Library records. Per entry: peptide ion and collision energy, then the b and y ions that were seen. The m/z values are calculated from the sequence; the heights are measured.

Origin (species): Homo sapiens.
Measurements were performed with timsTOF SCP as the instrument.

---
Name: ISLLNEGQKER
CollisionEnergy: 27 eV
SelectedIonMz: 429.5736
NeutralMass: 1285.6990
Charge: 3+
productMz: [373.693,487.257,543.799,855.457,860.422,973.506]
int: [100.0,56.5,79.4,38.2,60.6,51.2]
annotation: ["y6++","y8++","y9++","b8","y7","y8"]

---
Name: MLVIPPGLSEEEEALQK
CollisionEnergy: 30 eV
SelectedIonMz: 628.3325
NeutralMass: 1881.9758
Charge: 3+
productMz: [344.200,388.255,457.284,554.337,588.335,665.330,708.411,717.378,846.420]
int: [63.2,69.6,78.4,72.8,35.2,86.4,38.4,100.0,64.0]
annotation: ["b3","y3","b4","b5","y5","y12++","b7","y6","y7"]

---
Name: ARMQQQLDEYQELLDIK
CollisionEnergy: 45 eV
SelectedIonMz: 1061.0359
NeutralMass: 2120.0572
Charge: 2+
productMz: [228.146,260.197,359.186,375.224,487.245,488.308,615.303]
int: [77.7,88.4,30.3,100.0,64.3,62.5,46.4]
annotation: ["b2","y2","b3","y3","b4","y4","b5"]

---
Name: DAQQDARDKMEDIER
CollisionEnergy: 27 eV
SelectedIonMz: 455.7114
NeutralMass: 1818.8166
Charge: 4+
productMz: [304.162,396.681,417.246,460.729,518.242,532.273,596.293,631.812,661.315,689.325,753.354,792.356,920.451]
int: [41.6,36.7,57.5,10.1,49.8,67.6,58.9,40.1,100.0,48.8,59.9,45.9,26.1]
annotation: ["y2","y6++","y3","y7++","y8++","y4","y9++","y10++","y5","y11++","y12++","y6","y7"]

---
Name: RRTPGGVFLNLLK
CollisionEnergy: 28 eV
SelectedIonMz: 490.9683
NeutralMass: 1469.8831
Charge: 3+
productMz: [260.197,362.714,373.281,374.242,436.248,487.324,492.791,549.812,606.354,662.896,846.545,1098.617]
int: [37.6,3.1,14.3,49.5,47.7,38.7,54.3,100.0,92.3,46.0,17.1,11.8]
annotation: ["y2","b7++","y3","y6++","b8++","y4","b9++","b10++","b11++","b12++","y7","b10"]

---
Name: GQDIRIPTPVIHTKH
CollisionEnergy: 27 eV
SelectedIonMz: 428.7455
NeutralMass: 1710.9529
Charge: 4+
productMz: [385.219,416.245,522.278,635.362,734.431,780.436,831.484,932.531]
int: [100.0,68.7,75.6,37.4,27.8,39.1,33.9,94.8]
annotation: ["y3","y7++","y4","y5","y6","b7","y7","y8"]

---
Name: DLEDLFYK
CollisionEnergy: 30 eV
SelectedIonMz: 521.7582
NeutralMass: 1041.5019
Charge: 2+
productMz: [229.118,310.176,358.161,457.245,473.188,570.329,586.272,685.356,733.340,814.398,927.482]
int: [14.8,39.7,38.3,36.6,16.5,22.3,11.9,52.7,7.9,100.0,11.9]
annotation: ["b2","y2","b3","y3","b4","y4","b5","y5","b6","y6","y7"]

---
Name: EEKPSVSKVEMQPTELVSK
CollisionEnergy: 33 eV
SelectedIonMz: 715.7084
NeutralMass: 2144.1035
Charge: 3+
productMz: [234.145,387.187,446.297,557.293,581.295,622.813,670.341,686.842,738.392,757.373,773.440,831.443,850.414,879.969,885.468,901.499,906.956,984.536,1032.539,1161.582,1260.650]
int: [97.0,89.4,63.6,93.9,79.5,90.1,44.7,78.8,92.4,43.2,55.3,81.8,78.8,100.0,48.5,65.1,67.4,61.4,26.5,38.6,27.3]
annotation: ["y2","b3","y4","b10++","y10++","b11++","b6","b12++","y13++","b7","y7","y15++","b15++","y16++","b8","y8","b16++","b9","y9","y10","y11"]

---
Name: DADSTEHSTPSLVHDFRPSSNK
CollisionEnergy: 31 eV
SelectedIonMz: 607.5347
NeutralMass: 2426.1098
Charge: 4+
productMz: [302.098,418.225,544.268,593.802,619.221,650.344,688.374,742.386,835.442,836.426,944.359,950.469,1087.528]
int: [29.5,67.1,45.9,100.0,36.2,52.2,38.2,10.1,31.4,61.8,30.4,46.4,25.1]
annotation: ["b3","y7++","y9++","y10++","b6","y11++","y6","y13++","y7","y15++","b9","y8","y9"]

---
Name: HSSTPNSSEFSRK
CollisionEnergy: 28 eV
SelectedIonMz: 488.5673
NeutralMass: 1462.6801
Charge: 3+
productMz: [390.246,399.672,413.178,526.262,537.314,576.786,624.274,666.357,711.306,753.389,954.464]
int: [55.9,85.8,81.9,95.3,28.3,100.0,31.5,35.4,59.0,55.1,56.7]
annotation: ["y3","b8++","b4","y9++","y4","y10++","b6","y5","b7","y6","y8"]

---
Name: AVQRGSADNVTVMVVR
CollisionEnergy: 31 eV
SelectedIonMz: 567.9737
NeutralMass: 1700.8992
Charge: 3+
productMz: [274.187,335.685,373.256,393.199,450.220,455.272,499.754,504.296,516.779,550.278,552.298,599.326,603.365,670.363,704.412,785.390,803.481,899.433,998.501,1099.549]
int: [53.9,42.8,31.1,68.9,61.1,83.9,53.9,66.7,61.7,93.3,38.9,21.7,89.5,52.2,100.0,56.1,37.8,73.3,44.4,33.3]
annotation: ["y2","b7++","y3","b8++","b9++","b4","b10++","y4","y9++","b11++","y10++","b6","y5","b7","y6","b8","y7","b9","b10","b11"]

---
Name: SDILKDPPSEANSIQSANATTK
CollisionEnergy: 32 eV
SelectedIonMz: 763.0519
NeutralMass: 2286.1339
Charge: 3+
productMz: [316.150,349.208,385.208,410.712,420.245,429.234,433.735,467.254,477.251,510.770,534.288,541.772,557.329,567.791,577.290,603.310,605.325,634.312,667.831,672.356,677.828,692.357,711.347,734.370,759.873,769.409,798.399,808.400,820.416,841.915,865.913,866.462,877.434,929.961,933.500,934.455,953.494,969.974,1020.498,1020.532,1043.045,1082.536,1134.575,1153.573,1267.616,1354.649]
int: [46.6,35.0,43.2,52.6,31.6,36.5,41.0,53.4,53.4,46.2,23.7,64.3,30.8,47.0,43.6,38.4,35.3,42.5,38.4,33.4,54.5,100.0,16.5,28.6,13.5,18.8,18.8,56.4,63.9,27.1,33.4,24.1,53.4,29.3,28.6,21.1,33.8,16.9,24.8,34.2,36.5,32.0,10.9,3.8,25.2,15.4]
annotation: ["b3","y3","b7++","y8++","y4","b4","b8++","y9++","b9++","y10++","y5","b10++","b5","y11++","b11++","y12++","y6","b12++","y13++","b6","b13++","y7","y14++","b14++","y15++","b7","b15++","y16++","y8","b16++","y17++","b8","b17++","y18++","y9","b18++","b9","b19++","b20++","y10","y20++","b10","y11","b11","b12","b13"]